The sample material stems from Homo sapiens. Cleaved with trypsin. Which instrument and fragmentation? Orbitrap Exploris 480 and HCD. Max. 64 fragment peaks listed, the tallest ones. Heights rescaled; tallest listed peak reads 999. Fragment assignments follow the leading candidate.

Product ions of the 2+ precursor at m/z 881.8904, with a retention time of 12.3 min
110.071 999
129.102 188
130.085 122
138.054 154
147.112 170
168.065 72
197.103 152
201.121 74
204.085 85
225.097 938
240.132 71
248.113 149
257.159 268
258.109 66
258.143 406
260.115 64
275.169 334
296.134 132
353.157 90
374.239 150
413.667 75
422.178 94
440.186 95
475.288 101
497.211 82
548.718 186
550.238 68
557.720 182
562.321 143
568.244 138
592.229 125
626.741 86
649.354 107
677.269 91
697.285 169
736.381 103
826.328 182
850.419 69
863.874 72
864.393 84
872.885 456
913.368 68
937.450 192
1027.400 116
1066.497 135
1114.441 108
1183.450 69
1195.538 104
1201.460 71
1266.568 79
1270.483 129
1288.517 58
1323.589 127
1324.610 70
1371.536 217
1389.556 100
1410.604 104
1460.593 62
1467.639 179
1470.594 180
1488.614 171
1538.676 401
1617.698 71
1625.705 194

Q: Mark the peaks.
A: 110.071 is Imm-H, 225.097 is b_2, 872.885 is parent-H2O++, 258.143 is y_2-NH3, 1538.676 is y_16, 275.169 is y_2, 257.159 is y_2-H2O, 1371.536 is b_15-H2O, 1625.705 is y_17, 937.450 is y_9, 129.102 is y_1-H2O, 548.718 is b_12-H2O++, 826.328 is b_9, 557.720 is b_12++, 1470.594 is b_16-H2O, 1467.639 is y_15, 1488.614 is b_16, 147.112 is y_1, 697.285 is b_8, 197.103 is a_2, 374.239 is y_3, 562.321 is y_5, 568.244 is b_7, 1066.497 is y_10, 296.134 is b_3, 1270.483 is b_14-H2O, 1323.589 is y_13, 592.229 is b_13-H2O++, 130.085 is y_1-NH3, 1027.400 is b_11, 1114.441 is b_12, 649.354 is y_6, 1195.538 is y_11, 1410.604 is y_14, 736.381 is y_7, 475.288 is y_4, 1389.556 is b_15, 440.186 is b_5, 422.178 is b_5-H2O, 353.157 is b_4, 497.211 is b_6, 1266.568 is y_12, 413.667 is b_9++, 201.121 is internal-TV, 1201.460 is b_13, 1183.450 is b_13-H2O, 850.419 is y_8, 550.238 is b_7-H2O, 913.368 is b_10, 258.109 is internal-GAE, 1288.517 is b_14

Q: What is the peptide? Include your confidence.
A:
1) HSAGSGAEESNSSSTVQK (99%)

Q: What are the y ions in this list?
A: y1, y2, y3, y4, y5, y6, y7, y8, y9, y10, y11, y12, y13, y14, y15, y16 and y17.

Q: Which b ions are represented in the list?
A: b2, b3, b4, b5, b6, b7, b8, b9, b10, b11, b12, b13, b14, b15 and b16.